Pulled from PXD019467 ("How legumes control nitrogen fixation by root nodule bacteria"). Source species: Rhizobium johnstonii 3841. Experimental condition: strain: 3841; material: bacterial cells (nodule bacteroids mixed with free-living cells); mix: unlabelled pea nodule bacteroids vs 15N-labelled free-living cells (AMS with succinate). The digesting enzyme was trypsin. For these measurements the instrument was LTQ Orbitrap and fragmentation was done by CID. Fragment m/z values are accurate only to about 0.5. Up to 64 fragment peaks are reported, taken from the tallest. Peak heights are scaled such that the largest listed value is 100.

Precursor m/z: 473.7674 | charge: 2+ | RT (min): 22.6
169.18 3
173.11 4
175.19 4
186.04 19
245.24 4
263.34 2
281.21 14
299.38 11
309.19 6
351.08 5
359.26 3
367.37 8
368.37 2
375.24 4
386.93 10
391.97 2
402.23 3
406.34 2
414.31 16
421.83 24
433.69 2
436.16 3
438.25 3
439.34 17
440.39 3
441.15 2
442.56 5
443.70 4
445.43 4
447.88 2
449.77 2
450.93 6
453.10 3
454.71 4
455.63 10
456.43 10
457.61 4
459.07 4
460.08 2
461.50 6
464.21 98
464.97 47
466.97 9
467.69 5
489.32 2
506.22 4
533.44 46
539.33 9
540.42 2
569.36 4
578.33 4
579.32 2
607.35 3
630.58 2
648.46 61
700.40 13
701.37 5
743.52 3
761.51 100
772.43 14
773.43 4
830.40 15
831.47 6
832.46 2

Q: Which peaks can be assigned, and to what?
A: {"175.19": "y1", "375.24": "y3", "533.44": "y5", "648.46": "y6", "761.51": "y7", "186.04": "b2", "299.38": "b3", "414.31": "b4", "772.43": "b8", "386.93": "b8²⁺", "743.52": "y7-H2O", "169.18": "b2-NH3", "281.21": "b3-H2O", "773.43": "b8 M+1"}

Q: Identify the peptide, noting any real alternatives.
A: GKLDGTSIR (99%)

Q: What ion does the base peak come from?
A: At m/z 761.51 the ion is y7, which denotes the last 7 residues (LDGTSIR), charge 1+.

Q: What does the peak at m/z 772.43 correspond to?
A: The peak at m/z 772.43 is assigned to b8, which represents the first 8 residues (GKLDGTSI), charge 1+.

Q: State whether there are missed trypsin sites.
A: The missed-cleavage count is 1, with no cut after K2.

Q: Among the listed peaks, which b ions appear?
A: b2, b3, b4 and b8.